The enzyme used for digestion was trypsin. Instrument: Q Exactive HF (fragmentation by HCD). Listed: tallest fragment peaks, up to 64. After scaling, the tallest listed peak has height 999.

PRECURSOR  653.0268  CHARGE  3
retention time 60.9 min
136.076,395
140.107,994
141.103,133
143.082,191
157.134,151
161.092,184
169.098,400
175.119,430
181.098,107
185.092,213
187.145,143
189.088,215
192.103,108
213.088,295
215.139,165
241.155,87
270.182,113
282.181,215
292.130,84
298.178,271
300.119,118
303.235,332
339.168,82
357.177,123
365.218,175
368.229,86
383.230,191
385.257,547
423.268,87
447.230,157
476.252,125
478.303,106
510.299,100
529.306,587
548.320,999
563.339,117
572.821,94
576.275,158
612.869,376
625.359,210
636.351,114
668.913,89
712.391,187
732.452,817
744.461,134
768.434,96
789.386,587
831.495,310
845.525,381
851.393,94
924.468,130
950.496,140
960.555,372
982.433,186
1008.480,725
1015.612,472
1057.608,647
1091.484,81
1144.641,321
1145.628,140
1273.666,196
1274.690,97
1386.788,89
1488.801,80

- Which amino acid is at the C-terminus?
  Arginine (R).

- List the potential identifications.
  STPAITLESPDIK[+56.0262]YPLR [90%]

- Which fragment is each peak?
  136.076 immonium Y | 141.103 internal PA-28 | 161.092 a2 | 169.098 internal PA | 175.119 y1 | 185.092 internal SP | 187.145 internal IT-28 | 189.088 b2 | 213.088 internal PD | 215.139 internal IT | 282.181 internal PAI | 300.119 internal SPD | 339.168 b4-18 | 357.177 b4 | 368.229 y3-17 | 383.230 internal TPAI | 385.257 y3 | 423.268 y6^2 | 529.306 y8^2 | 548.320 y4 | 572.821 y9^2 | 625.359 internal PAITLE | 732.452 y5 | 845.525 y6 | 960.555 y7 | 1057.608 y8 | 1144.641 y9 | 1273.666 y10 | 1386.788 y11

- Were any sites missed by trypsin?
  No site was missed.

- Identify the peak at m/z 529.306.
  At m/z 529.306: y8^2, corresponding to the last 8 residues (PDIKYPLR), charge 2+.

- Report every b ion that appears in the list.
  b2 and b4.

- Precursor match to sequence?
  m/z (calc) = 653.0262; error = +0.9 ppm.